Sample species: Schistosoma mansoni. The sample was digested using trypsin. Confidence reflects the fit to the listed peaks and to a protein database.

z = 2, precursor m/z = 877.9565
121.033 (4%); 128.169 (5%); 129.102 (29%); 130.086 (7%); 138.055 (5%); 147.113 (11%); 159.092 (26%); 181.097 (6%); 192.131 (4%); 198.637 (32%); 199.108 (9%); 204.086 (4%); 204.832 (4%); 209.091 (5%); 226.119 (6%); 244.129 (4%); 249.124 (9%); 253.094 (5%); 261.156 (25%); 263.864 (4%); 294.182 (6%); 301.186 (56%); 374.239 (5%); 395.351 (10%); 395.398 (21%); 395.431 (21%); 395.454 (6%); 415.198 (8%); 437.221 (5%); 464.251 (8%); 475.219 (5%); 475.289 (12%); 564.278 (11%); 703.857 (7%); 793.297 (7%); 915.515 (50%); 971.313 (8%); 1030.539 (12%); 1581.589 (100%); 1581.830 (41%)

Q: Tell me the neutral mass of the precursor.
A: First m/z − 1.00728, then × 2: 1753.898 Da.

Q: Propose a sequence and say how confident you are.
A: FEPTLHDPTIETINK
Est. probability: 0.90

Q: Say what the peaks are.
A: y1-18 at 129.102; y1-17 at 130.086; y1 at 147.113; y2-17 at 244.129; a2 at 249.124; y2 at 261.156; y3 at 374.239; b4 at 475.219; y4 at 475.289; internal PTLHD at 564.278; y8 at 915.515; y9 at 1030.539

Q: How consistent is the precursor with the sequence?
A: With a calculated m/z of 877.9516, the error comes to +5.6 ppm.

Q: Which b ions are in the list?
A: b4.